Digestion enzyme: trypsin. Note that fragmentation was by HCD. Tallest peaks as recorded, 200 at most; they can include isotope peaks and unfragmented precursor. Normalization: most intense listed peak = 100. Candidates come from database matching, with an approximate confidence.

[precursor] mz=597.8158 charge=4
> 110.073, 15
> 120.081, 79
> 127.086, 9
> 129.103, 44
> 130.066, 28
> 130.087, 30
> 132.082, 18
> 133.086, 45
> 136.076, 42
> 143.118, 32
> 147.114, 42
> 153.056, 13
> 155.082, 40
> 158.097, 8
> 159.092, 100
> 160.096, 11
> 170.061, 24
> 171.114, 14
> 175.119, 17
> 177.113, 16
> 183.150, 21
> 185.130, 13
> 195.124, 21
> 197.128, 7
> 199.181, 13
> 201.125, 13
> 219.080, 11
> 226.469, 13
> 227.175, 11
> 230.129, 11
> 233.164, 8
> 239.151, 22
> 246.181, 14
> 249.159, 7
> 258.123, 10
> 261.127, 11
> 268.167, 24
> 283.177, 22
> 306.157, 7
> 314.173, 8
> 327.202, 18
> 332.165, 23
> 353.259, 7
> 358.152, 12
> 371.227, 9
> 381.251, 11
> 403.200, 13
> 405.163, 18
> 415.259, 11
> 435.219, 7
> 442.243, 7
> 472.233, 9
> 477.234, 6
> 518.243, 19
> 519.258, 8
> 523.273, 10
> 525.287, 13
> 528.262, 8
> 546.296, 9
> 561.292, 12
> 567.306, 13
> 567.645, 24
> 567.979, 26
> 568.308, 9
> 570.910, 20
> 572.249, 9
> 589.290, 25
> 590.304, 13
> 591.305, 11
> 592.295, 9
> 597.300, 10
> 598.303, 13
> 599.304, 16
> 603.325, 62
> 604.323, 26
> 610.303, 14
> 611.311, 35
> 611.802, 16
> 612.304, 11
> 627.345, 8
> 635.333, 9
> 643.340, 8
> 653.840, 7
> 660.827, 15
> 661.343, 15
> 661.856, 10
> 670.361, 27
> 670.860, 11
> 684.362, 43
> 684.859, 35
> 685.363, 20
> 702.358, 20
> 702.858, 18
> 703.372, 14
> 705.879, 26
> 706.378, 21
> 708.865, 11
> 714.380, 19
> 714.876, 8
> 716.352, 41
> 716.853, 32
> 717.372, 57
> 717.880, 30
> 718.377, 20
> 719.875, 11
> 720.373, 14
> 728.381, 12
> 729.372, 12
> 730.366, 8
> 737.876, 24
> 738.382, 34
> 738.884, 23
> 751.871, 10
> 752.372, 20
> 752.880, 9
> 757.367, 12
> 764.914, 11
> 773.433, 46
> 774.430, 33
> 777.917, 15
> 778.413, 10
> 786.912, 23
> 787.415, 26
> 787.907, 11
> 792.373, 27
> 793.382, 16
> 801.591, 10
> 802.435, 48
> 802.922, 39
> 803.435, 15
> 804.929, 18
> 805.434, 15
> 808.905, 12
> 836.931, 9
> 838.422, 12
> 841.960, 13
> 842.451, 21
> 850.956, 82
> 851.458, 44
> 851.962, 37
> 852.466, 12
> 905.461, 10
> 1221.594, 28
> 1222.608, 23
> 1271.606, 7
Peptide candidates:
  WAM(ox)LAVPGIIVPEALGLGNWVK + a calcium ion in place of two protons (+37.947 Da) (site open) | 45%
  WAM(ox)LAVPGILVPEALGLGNWVK plus a calcium ion in place of two protons (+37.947 Da), site not determined | 45%
Annotated peaks under the best match: y1-18 at 129.103, y1-17 at 130.087, y1 at 147.114, imm W at 159.092, imm W isotope at 160.096, a2 at 230.129, y2 at 246.181, b2 at 258.123, AVP internal at 268.167, AM(ox)L internal at 332.165, GNW internal at 358.152, LAVP internal at 381.251, AM(ox)LA internal at 403.200, b3 at 405.163, b4 at 518.243, y4 at 546.296, b5 at 589.290, y5 at 603.325, y5 isotope at 604.323, y11^2+ at 611.311, y12^2+ at 660.827, y13-17^2+ at 708.865, y13^2+ at 717.372, y13^2+ isotope at 717.880, y13^2+ 2nd isotope at 718.377, y14-18^2+ at 764.914, y7 at 773.433, y7 isotope at 774.430, y15^2+ at 802.435, y16-18^2+ at 841.960, y16-17^2+ at 842.451, y16^2+ at 850.956, y16^2+ isotope at 851.458, y16^2+ 2nd isotope at 851.962, y16^2+ 3rd isotope at 852.466, y11 at 1221.594